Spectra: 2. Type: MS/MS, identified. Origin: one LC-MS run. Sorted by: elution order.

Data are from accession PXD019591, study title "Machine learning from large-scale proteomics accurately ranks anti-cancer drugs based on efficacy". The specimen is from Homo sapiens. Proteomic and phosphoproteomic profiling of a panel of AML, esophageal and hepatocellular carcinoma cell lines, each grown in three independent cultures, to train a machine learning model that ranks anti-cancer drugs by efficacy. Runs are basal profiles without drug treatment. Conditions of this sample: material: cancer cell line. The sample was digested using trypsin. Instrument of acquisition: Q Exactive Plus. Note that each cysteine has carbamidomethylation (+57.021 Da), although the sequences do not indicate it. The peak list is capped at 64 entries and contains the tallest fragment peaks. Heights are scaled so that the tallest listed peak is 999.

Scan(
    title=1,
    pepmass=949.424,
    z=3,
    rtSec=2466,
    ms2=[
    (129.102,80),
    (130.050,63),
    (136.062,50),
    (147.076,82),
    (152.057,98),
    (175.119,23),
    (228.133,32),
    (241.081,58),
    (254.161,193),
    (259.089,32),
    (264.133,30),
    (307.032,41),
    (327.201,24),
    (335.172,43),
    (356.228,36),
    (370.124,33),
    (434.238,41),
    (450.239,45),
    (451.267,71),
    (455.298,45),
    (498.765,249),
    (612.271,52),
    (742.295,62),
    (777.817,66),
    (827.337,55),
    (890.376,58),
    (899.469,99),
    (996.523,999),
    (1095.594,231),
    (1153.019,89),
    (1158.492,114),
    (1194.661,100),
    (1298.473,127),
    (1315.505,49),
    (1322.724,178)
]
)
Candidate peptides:
1. RPNEDS[Phospho]DEDEEKGAVVPPVHDIYR | 90%
Matched intensity: 72%
Peak annotations: y8 = 996.52; y8^2+ = 498.77; y9 = 1095.59; b2 = 254.16; y12 = 1322.72; b11-98 = 1298.47; y10 = 1194.66; y7 = 899.47; y3 = 451.27; b14-98^2+ = 777.82; b13-98^2+ = 742.30; b5 = 612.27; y7^2+ = 450.24; y3-17 = 434.24; int. KGAV = 356.23; int. GAV = 228.13; int. GAVV = 327.20; y1 = 175.12

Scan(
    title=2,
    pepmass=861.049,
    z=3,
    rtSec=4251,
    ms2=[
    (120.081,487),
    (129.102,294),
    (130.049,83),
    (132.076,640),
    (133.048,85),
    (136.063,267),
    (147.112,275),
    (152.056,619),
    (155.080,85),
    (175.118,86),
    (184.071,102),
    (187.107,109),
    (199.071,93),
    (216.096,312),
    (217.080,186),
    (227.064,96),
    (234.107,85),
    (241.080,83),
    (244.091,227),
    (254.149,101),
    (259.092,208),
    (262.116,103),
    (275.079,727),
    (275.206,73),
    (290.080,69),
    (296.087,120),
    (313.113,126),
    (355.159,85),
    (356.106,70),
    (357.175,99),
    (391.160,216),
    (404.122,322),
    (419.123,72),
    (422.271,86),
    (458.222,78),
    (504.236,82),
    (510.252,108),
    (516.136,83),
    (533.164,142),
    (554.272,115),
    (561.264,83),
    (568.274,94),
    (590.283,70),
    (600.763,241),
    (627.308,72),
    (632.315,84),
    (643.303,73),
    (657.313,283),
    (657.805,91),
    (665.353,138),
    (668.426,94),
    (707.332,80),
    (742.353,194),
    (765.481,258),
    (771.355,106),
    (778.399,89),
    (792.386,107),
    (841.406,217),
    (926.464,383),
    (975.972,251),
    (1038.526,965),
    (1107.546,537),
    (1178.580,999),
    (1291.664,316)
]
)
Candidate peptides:
1. NCEEVGLFNELAS[Phospho]PFENEFKK | 99%
Matched intensity: 58%
Peak annotations: y10-98 = 1178.58; y8 = 1038.53; b2 = 275.08; y9-98 = 1107.55; F immonium = 120.08; y16-98^2+ = 926.46; b3 = 404.12; y11-98 = 1291.66; int. NE-28 = 216.10; y1-18 = 129.10; y1 = 147.11; int. NE = 244.09; y14-98^2+ = 841.41; int. FNE = 391.16; int. EE = 259.09; b4 = 533.16; y5 = 665.35; y9-98^2+ = 554.27; int. FN = 262.12; int. NEL = 357.18; y3 = 422.27; int. EE-18 = 241.08; b4-17 = 516.14; y2 = 275.21; int. CEE = 419.12; int. CE = 290.08